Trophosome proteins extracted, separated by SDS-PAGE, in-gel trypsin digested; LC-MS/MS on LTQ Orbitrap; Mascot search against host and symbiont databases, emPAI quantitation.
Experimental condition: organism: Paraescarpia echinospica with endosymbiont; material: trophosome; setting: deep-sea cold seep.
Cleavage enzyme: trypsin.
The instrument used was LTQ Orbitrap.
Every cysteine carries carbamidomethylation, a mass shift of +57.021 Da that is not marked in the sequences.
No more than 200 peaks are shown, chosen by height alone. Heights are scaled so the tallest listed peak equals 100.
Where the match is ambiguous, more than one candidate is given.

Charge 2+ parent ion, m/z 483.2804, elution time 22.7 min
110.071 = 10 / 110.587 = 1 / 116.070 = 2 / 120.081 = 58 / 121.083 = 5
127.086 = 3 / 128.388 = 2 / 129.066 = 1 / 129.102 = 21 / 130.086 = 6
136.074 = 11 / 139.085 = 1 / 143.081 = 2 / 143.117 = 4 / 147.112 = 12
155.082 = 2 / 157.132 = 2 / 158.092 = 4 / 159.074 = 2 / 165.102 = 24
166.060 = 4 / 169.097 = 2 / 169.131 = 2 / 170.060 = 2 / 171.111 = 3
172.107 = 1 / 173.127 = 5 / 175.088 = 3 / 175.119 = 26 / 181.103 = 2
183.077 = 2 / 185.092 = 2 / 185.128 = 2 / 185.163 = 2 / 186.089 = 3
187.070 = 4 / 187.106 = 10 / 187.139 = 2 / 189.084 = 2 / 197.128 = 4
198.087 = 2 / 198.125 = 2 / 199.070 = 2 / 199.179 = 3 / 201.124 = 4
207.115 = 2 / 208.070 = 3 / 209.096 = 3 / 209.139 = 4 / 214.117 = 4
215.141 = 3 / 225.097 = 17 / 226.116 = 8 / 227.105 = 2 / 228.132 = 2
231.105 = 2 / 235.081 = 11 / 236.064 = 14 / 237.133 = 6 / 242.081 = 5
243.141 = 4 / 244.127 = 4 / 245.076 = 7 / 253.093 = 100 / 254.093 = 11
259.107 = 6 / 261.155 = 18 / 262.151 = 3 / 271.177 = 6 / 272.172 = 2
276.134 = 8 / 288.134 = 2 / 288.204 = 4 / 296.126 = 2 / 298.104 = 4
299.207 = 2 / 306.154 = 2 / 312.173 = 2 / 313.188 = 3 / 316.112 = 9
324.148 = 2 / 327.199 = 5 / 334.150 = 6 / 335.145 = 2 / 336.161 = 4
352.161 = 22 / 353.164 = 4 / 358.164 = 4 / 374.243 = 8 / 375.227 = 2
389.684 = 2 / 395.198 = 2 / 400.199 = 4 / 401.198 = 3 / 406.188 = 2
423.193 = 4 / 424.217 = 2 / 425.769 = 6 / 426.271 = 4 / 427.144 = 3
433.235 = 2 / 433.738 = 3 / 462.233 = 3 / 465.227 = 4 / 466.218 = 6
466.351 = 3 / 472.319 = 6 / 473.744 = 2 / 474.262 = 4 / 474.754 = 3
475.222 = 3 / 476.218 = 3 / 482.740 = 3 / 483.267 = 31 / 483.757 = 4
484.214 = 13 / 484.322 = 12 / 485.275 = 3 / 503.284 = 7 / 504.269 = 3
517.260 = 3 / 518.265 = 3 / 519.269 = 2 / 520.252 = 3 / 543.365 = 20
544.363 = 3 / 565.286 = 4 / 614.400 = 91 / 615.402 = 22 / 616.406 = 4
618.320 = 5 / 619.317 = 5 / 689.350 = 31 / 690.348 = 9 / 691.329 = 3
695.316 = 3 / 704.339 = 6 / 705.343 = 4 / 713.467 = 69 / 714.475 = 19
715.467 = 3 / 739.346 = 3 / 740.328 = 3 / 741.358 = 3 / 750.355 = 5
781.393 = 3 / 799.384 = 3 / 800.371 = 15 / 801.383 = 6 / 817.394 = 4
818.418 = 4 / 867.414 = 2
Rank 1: DHVAAAILR
Conf.: 99%
Modifications: none
Formula: C42H72N14O12
Intensity explained: 44%
Order not shown by the fragments: A6-I7
Ions assigned: [(253.093, "b_2+"), (614.400, "y_6+"), (713.467, "y_7+"), (175.119, "y_1+"), (352.161, "b_3+"), (615.402, "y_6+ isotope"), (543.365, "y_5+"), (714.475, "y_7+ isotope"), (225.097, "a_2+"), (235.081, "b_2-H2O+"), (254.093, "b_2+ isotope"), (110.071, "imm. H"), (334.150, "b_3-H2O+"), (472.319, "y_4+"), (237.133, "int HV"), (271.177, "y_2-NH3+"), (425.769, "y_8++"), (143.117, "int VA-CO"), (158.092, "y_1-NH3+"), (423.193, "b_4+"), (209.139, "int HV-CO"), (616.406, "y_6+ 2nd isotope"), (353.164, "b_3+ isotope"), (288.204, "y_2+"), (214.117, "int AAA"), (426.271, "y_8++ isotope"), (313.188, "int VAAA"), (171.111, "int VA"), (476.218, "b_5-H2O+"), (185.128, "int AI"), (143.081, "int AA"), (157.132, "int AI-CO")]